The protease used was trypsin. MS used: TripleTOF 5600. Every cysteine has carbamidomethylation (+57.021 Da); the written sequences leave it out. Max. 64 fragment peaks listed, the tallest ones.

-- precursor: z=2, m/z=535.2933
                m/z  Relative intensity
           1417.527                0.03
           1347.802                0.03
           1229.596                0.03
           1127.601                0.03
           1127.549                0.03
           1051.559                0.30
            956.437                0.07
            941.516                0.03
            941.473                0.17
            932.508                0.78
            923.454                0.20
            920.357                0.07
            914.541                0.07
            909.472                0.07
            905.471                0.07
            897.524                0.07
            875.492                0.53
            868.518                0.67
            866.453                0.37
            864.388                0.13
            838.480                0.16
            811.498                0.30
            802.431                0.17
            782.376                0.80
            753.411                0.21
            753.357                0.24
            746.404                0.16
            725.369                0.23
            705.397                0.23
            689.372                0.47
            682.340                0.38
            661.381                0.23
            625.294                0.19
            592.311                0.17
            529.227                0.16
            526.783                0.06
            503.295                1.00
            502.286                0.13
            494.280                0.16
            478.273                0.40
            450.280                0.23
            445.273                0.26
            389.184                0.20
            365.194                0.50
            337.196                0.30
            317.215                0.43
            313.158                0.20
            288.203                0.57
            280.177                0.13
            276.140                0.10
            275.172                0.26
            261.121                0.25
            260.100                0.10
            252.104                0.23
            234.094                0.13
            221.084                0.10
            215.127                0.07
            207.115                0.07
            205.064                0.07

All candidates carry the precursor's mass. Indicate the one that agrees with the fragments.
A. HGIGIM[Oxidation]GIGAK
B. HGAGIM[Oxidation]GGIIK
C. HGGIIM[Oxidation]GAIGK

The answer is C, HGGIIM[Oxidation]GAIGK. Matches among the b and y ions: 10 for A, 2 for B and 12 for C.

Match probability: 99%
Fragment matches: {"317.22": "y3", "445.27": "y5", "592.31": "y6", "705.40": "y7", "875.49": "y9", "932.51": "y10", "252.10": "b3", "365.19": "b4", "478.27": "b5", "313.16": "b6++", "682.34": "b7", "753.36": "b8", "866.45": "b9", "923.45": "b10", "811.50": "y9-CH4SO", "868.52": "y10-CH4SO", "234.09": "b3-H2O", "905.47": "b10-H2O", "337.20": "a4", "450.28": "a5", "725.37": "a8", "503.30": "precursor-CH4SO++", "526.78": "precursor-NH3++", "389.18": "int. IM[Oxidation]GA"}